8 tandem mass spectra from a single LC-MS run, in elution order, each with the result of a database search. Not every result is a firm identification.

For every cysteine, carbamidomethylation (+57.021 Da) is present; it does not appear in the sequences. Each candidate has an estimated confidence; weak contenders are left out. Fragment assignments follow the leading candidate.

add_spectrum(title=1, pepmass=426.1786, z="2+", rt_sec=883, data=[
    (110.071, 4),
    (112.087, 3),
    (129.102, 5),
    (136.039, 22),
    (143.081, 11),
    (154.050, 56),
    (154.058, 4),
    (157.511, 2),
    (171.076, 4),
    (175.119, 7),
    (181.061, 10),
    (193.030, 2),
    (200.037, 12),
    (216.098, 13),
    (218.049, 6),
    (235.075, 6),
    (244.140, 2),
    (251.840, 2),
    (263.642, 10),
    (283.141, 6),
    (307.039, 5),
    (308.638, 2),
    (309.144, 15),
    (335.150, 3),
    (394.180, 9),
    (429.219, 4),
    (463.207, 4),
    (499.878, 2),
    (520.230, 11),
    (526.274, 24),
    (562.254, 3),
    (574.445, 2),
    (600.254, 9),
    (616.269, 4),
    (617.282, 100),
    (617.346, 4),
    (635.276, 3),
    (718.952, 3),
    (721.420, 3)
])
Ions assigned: Imm-R-NH3 (112.09); b2-CH4SO (171.08); y1 (175.12); b2 (235.08); int PGQ (283.14); y5 2+ (309.14); y2 (335.15); parent-CH4SO 2+ (394.18); y3 (463.21); y4 (520.23); y5-NH3 (600.25); y5 (617.28)
Ranking:
  SM[Oxidation]PGQCR - 90%
Modifications: oxidation on M2
Matched intensity: 45%

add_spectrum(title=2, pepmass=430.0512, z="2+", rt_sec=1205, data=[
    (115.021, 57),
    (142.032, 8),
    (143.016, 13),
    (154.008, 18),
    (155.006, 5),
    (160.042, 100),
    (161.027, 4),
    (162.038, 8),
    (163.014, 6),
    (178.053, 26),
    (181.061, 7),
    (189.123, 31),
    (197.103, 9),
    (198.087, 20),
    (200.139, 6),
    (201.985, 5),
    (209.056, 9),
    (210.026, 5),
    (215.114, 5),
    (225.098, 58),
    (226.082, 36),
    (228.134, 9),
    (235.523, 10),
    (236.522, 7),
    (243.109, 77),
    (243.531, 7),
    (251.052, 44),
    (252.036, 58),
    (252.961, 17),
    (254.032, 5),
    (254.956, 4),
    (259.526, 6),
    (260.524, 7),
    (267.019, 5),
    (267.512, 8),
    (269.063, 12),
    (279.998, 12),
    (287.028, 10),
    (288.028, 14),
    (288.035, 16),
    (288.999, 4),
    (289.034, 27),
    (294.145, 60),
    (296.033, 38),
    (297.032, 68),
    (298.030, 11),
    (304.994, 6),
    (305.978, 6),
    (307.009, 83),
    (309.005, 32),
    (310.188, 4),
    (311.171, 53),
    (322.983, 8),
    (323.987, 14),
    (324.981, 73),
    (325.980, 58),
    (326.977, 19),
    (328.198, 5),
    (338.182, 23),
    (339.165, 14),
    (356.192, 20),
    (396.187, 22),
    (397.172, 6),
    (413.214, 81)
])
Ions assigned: nothing assigned
Ranking: no confident match

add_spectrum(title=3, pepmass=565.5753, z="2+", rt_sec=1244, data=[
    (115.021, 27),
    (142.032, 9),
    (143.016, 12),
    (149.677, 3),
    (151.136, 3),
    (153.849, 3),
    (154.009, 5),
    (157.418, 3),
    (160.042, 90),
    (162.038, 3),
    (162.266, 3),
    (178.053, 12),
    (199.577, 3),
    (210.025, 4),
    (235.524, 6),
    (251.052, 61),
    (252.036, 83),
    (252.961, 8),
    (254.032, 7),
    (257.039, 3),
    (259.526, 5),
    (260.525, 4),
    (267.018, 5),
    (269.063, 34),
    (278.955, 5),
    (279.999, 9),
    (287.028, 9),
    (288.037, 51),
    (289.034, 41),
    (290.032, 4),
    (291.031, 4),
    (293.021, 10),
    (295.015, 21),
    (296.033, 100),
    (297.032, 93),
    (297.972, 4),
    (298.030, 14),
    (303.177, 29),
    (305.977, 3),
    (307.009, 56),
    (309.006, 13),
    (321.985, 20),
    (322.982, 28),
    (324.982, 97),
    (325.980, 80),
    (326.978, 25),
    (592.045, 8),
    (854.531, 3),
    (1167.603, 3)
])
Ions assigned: nothing assigned
Ranking: no confident match

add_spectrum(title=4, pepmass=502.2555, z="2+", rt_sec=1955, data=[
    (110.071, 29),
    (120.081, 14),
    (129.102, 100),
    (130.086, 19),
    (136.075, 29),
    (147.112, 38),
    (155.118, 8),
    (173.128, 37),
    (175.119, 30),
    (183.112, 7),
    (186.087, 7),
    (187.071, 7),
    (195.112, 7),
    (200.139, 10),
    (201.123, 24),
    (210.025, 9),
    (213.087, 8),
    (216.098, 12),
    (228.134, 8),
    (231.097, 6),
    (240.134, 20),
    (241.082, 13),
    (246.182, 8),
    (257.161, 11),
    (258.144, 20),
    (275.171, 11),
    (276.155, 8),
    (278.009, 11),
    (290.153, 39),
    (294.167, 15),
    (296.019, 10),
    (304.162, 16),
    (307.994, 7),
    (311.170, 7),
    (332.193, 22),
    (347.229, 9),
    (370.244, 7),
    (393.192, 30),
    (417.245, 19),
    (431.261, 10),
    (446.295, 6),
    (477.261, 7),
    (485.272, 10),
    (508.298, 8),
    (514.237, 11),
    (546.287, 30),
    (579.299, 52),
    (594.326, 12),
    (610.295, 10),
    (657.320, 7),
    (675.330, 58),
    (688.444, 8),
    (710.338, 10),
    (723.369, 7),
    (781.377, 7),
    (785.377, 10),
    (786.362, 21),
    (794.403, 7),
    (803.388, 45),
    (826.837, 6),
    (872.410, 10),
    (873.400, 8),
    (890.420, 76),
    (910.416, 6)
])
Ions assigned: a2 (173.13); y1 (175.12); b2-H2O (183.11); b2 (201.12); y2 (304.16); b3-H2O (311.17); y6-H2O 2+ (393.19); y3 (417.25); y4 (546.29); y5-H2O (657.32); y5 (675.33); y6-H2O (785.38); y6-NH3 (786.36); y6 (803.39); y7-H2O (872.41); y7-NH3 (873.40); y7 (890.42)
Ranking:
  LSQEEIER - 99%
Modifications: none
Matched intensity: 38%

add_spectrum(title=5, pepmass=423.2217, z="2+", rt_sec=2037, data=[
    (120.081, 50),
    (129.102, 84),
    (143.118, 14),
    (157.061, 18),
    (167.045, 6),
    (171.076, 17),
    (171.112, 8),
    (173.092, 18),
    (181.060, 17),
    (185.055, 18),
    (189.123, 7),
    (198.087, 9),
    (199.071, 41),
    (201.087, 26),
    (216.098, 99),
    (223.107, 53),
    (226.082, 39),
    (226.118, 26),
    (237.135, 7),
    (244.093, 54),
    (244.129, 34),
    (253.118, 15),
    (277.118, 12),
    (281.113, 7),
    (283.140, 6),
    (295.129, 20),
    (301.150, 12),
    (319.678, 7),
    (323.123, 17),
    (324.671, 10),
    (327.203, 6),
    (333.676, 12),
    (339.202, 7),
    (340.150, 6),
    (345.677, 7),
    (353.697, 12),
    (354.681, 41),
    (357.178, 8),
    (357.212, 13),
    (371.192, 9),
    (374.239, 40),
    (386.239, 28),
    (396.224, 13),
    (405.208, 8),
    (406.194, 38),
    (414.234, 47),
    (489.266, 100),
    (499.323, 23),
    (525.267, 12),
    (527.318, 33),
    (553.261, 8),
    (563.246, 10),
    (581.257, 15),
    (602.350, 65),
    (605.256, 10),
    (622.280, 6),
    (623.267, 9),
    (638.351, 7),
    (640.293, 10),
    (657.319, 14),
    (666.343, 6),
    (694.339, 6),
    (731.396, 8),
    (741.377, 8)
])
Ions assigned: y1-H2O (129.10); a2 (216.10); b2-H2O (226.08); b2 (244.09); b3-NH3 (340.15); b3 (357.18); y3-NH3 (357.21); y3 (374.24); y4 (489.27); y5 (602.35); y6 (731.40)
Ranking:
  NEIDNLK - 60%
  anything else - 40%

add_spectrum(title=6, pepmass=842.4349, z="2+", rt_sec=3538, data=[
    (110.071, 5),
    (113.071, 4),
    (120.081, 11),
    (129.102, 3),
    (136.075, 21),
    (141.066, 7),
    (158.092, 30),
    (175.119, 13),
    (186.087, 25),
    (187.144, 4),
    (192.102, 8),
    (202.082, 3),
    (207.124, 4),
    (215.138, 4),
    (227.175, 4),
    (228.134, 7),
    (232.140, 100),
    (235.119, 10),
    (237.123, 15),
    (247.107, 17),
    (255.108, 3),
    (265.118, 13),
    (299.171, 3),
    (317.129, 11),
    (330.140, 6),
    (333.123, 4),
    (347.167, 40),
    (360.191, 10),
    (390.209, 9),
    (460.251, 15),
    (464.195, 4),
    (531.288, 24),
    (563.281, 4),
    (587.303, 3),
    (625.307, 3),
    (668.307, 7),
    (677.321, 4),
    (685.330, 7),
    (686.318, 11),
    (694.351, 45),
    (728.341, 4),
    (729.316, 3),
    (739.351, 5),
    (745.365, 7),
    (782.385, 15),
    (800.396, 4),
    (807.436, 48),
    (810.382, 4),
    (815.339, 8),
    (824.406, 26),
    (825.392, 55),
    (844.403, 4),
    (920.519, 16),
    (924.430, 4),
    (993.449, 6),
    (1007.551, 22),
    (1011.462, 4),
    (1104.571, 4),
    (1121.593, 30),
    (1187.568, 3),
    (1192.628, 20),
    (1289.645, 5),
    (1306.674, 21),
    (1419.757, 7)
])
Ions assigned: Imm-F (120.08); Imm-Y (136.08); y1-NH3 (158.09); y1 (175.12); b6 (563.28); b7 (677.32); y7 (920.52); y8 (1007.55); y9-NH3 (1104.57); y9 (1121.59)
Ranking:
  AVSAAYNSRTRGQFR - 40%
  anything else - 60%

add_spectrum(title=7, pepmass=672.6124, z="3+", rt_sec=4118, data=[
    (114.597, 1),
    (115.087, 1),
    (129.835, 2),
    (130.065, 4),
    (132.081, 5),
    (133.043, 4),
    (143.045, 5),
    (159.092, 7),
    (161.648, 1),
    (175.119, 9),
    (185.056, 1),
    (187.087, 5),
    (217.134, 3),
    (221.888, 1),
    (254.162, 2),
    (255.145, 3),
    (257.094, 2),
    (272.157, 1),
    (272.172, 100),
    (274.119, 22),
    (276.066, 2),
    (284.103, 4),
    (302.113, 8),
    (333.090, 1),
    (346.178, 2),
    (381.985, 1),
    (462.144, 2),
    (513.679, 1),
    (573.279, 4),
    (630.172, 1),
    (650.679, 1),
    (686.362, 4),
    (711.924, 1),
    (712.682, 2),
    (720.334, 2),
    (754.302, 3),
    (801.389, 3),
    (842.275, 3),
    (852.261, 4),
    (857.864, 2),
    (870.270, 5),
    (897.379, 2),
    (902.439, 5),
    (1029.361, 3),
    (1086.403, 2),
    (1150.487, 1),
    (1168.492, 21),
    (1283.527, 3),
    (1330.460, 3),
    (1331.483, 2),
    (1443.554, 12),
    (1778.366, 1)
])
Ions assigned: nothing assigned
Ranking: no peptide assigned

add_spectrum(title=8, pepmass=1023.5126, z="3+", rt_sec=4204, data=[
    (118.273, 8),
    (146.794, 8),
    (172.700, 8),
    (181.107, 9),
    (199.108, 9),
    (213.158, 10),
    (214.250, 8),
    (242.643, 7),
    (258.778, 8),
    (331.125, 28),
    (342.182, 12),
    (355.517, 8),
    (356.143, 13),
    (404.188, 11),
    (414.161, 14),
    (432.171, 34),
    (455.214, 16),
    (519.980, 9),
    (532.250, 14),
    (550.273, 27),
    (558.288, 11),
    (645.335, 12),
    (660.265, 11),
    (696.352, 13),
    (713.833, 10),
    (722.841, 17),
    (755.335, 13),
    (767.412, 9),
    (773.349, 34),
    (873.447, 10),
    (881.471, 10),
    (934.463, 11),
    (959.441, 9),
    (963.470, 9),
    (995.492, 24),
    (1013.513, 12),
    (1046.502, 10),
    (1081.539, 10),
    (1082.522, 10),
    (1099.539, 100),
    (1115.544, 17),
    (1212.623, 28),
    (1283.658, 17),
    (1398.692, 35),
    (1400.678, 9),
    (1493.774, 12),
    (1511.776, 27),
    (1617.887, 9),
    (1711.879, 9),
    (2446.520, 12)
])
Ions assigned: nothing assigned
Ranking: no reliable match

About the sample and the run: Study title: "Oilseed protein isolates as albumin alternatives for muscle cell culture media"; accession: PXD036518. Alkaline extraction (pH 12.5), acid precipitation (pH 4.5), resolubilization at pH 7.2, 3 kDa ultrafiltration; DTT/IAA, S-trap trypsin digestion; nanoLC C18 100-min gradient, Orbitrap Exploris 480 DDA. Sample details: organism: Glycine max; material: soybean protein isolate; extract: alkaline extraction, acid precipitation, soluble at pH 7.2, ultrafiltration 3 kDa. Cleaved with trypsin. The mass spectrometer used was Orbitrap Exploris 480, with HCD as the fragmentation method.